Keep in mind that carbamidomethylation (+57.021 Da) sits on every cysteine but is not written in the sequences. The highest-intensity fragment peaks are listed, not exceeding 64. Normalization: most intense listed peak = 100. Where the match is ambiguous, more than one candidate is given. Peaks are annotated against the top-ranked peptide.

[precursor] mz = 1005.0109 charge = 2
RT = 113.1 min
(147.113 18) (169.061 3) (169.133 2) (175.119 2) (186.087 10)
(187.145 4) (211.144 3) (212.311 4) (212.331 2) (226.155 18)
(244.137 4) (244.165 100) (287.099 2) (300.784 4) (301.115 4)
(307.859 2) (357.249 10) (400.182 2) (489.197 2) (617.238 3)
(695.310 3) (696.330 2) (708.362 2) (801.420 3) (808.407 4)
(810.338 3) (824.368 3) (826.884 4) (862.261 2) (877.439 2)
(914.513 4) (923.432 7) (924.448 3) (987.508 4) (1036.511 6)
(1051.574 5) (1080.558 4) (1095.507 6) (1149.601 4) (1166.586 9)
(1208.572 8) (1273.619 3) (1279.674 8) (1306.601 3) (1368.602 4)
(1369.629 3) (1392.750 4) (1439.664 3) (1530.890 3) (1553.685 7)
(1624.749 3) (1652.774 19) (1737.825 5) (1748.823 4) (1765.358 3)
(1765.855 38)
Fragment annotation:
147.113: y1 +K
244.165: y2 +P
357.249: y3 +I
801.420: y7
914.513: y8 +L
1051.574: y9 +H
1166.586: y10 +D
1279.674: y11 +L
1392.750: y12 +L
186.087: b2 +GQ
301.115: b3 +D
489.197: b5 +ST
1095.507: b10
1208.572: b11 +L
1368.602: b12 +C
1439.664: b13 +A
1553.685: b14 +N
1652.774: b15 +V
826.884: b15++
1765.855: b16 +I
226.155: y2-H2O
169.061: b2-NH3
1748.823: b16-NH3
923.432: b17-NH3++
211.144: internal IP
Suggested sequence: GQDSTQLLDHLCANVIPK
ID confidence: very high
Close rivals: n/a
Modified residues: only the fixed ones | Chemical formula: C85H141N25O29S | Cleavages seen: 15 of 17 | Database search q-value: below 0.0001 | Organism: Rattus norvegicus

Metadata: Species sampled: Rattus norvegicus. Recorded for this sample: strain: Sprague-Dawley; material: liver; treatment: none (standard diet alone); dose: 0 mg/kg body weight; medium: standard diet; time: 12 weeks. Cleaved with trypsin. Setup: Q Exactive, HCD.